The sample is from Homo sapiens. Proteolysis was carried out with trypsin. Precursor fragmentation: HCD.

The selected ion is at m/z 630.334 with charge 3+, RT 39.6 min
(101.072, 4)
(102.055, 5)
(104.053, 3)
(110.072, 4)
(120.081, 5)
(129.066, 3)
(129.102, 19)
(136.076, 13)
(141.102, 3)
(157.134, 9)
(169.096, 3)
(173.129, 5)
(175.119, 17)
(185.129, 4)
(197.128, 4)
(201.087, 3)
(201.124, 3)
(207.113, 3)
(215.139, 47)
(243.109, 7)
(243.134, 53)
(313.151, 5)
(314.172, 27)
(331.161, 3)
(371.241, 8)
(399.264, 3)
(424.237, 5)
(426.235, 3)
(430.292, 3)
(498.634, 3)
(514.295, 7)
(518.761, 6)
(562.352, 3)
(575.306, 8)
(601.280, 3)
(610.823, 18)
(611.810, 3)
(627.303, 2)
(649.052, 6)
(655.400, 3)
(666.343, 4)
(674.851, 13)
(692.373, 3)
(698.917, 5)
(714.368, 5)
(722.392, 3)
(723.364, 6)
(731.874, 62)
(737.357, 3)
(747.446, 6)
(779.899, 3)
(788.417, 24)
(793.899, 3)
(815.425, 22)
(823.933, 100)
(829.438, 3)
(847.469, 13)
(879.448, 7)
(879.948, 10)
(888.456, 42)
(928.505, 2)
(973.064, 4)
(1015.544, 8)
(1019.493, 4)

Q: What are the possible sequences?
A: IEAINQAIANEYEVRR (99%)

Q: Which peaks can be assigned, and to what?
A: y1 175.12, y3 430.29, y5 722.39, y8 2+ 518.76, y9 2+ 575.31, y10 2+ 610.82, y11 2+ 674.85, y12 2+ 731.87, y13 2+ 788.42, y14 2+ 823.93, y15 2+ 888.46, b2 243.13, b3 314.17, y8-NH3 1019.49, y11-NH3 2+ 666.34, y13-NH3 2+ 779.90, y14-NH3 2+ 815.43, y15-H2O 2+ 879.45, y15-NH3 2+ 879.95, b7-NH3 723.36, a2 215.14, int(AI-CO) 157.13, int(AI) 185.13, int(EA) 201.09, int(NQ) 243.11, imm Q 101.07, imm E 102.06, imm Y 136.08

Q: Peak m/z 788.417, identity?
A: m/z 788.417 is assigned as y13 2+, that is, the last 13 residues (INQAIANEYEVRR), charge 2+.